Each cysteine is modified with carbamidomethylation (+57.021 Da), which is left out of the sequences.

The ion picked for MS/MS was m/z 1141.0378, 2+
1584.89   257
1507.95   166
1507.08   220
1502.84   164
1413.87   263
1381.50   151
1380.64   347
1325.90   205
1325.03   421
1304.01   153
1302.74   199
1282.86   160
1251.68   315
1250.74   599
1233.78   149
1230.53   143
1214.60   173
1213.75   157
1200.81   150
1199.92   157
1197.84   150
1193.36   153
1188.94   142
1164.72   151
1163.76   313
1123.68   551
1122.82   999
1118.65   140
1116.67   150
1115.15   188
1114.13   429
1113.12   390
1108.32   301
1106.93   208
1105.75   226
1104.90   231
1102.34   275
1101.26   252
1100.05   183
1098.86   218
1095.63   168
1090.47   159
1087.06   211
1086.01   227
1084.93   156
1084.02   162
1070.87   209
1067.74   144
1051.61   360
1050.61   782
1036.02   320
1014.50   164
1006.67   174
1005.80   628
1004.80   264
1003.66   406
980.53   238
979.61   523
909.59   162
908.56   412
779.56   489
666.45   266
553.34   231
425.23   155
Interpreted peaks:
y3 +SYR	425.23
y4 +Q	553.34
y5 +L	666.45
y6 +L	779.56
y7 +E	908.56
y8 +A	979.61
y9 +A	1050.61
y10 +L	1163.76
y11 +S	1250.74
y12 +Y	1413.87
y14 +GN	1584.89
y17^2+ +FNC	1003.66
y18^2+ +Q	1067.74
b9	1118.65
b11 +LA	1302.74
b13 +AE	1502.84
b8-NH3	1014.50
b10-NH3	1214.60
y7 13C	909.59
y8 13C	980.53
y9 13C	1051.61
y10 13C	1164.72
y11 13C	1251.68
Candidate: FQFNCGNYSLAAELLQSYR
Confidence in the match: firm, 99%
Formula: C102H149N27O31S
Intensity explained: 40%
Protein's organism: Chlamydomonas reinhardtii
Observed mass: 2280.061 Da
Stretches of unproven order: F3-C5, G6-N7, S17-R19

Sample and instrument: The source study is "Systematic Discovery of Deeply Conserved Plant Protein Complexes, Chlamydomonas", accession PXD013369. The origin of the sample is Chlamydomonas reinhardtii. Sample details: run type: fraction series; strain: UTEX 2337 (cell wall-less); material: whole cells; extract: nuclear extract (CelLytic PN kit); method: size exclusion fractionation (BioSep-SEC-s4000), Orbitrap Fusion; fraction: 27. Digestion enzyme: trypsin. Fragment tolerance: 0.5 m/z.